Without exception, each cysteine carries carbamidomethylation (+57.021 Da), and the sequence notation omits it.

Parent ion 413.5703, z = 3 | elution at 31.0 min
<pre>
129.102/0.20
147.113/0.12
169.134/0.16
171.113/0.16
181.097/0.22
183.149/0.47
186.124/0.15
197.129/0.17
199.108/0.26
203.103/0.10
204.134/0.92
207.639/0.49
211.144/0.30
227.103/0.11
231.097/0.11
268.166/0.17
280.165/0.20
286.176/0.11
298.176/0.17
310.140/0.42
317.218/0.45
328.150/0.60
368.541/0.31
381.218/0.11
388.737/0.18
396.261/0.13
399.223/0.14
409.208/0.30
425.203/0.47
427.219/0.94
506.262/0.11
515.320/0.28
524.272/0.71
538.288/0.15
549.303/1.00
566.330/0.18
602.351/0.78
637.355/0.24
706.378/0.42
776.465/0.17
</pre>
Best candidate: VPTEPLSTPLGK
Chance of being right: 95%
Modified residues: none | Mass error: -2.2 ppm | Explained intensity: 84% | From protein: V-set and immunoglobulin domain-containing protein 2 (VSIG2, Q96IQ7) | Location: 28-39 | Taxon: Homo sapiens | Measured neutral mass: 1237.689 Da | Order taken from the database: V1-P2
Peak labels: {"y1+": 147.113, "y2+": 204.134, "y3+": 317.218, "y4++": 207.639, "y5+": 515.320, "y6+": 602.351, "b2+": 197.129, "b3+": 298.176, "b4+": 427.219, "b5+": 524.272, "b6+": 637.355, "y1-H2O+": 129.102, "y2-H2O+": 186.124, "y4-H2O+": 396.261, "b3-H2O+": 280.165, "b4-H2O+": 409.208, "b5-H2O+": 506.262, "b7-H2O+": 706.378, "a2+": 169.134, "a4+": 399.223, "int(LG)": 171.113, "int(PT-H2O)": 181.097, "int(PL-CO)": 183.149, "int(PT)": 199.108, "int(TE-CO)": 203.103, "int(PL)": 211.144, "int(EP)": 227.103, "int(TE)": 231.097, "int(PLG)": 268.166, "int(PTE-H2O)": 310.140, "int(PTE)": 328.150, "int(PTEP)": 425.203, "int(PTEPL)": 538.288}

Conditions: The origin of the sample is Homo sapiens. Protease for the digest: trypsin. Spectra were acquired by HCD fragmentation.